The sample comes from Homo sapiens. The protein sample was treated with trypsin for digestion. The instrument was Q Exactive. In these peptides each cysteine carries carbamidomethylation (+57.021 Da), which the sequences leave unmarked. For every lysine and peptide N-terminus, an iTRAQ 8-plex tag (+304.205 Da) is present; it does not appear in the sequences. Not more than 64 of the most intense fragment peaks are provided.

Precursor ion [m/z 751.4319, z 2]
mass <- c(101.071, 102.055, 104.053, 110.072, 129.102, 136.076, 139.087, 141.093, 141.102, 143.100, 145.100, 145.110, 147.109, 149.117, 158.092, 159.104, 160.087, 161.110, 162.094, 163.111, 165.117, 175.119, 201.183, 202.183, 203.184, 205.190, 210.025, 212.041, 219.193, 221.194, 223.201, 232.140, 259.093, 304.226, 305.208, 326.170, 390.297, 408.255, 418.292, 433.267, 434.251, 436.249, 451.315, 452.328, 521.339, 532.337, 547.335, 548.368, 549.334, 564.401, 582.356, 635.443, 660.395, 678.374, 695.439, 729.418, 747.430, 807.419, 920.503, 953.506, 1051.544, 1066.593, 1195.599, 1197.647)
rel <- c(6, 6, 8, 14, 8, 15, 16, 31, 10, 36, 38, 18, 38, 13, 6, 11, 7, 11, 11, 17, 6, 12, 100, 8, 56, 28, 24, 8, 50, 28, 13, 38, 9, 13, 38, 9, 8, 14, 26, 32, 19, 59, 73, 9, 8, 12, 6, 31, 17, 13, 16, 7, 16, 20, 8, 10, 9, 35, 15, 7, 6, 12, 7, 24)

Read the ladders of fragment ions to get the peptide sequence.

The precursor appears at m/z 751.4319 with charge 2+; its neutral mass is 1500.849 Da.

y-ion ladder, read starting at the C-terminus, from H2O plus a proton (19.018):
y1 451.315: +432.297 = K(+304.21)
y2 582.356: +131.041 = M
y3 695.439: +113.083 = L/I
y? 1066.593: +371.154 = a gap of unknown composition
From the final y ion to the whole peptide (MH+): 435.26 = M with the terminal +304.21

b ions, from the N-terminus, starting at a proton (1.007):
b1 436.249: +435.242 = M with the terminal +304.21
b2 549.334: +113.085 = L/I
b3 678.374: +129.040 = E
b4 807.419: +129.045 = E
b5 920.503: +113.084 = L/I
b6 1051.544: +131.041 = M
Mass difference, last b ion to MH+ minus H2O: 432.30 = K(+304.21)

We match the spectrum to MLEEIMK, calculated mass 1500.851 Da. The ladders do not distinguish L from I.

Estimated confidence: 99%
Ion assignments: y1 (451.315), b1 (436.249), whole tag (305.208), b4 (807.419), b3 (678.374), b2 (549.334), y2 (582.356), b5 (920.503), a1 (408.255), y6 (1066.593), a2 (521.339), y3 (695.439), imm(M) (104.053), b6 (1051.544), imm(E) (102.055)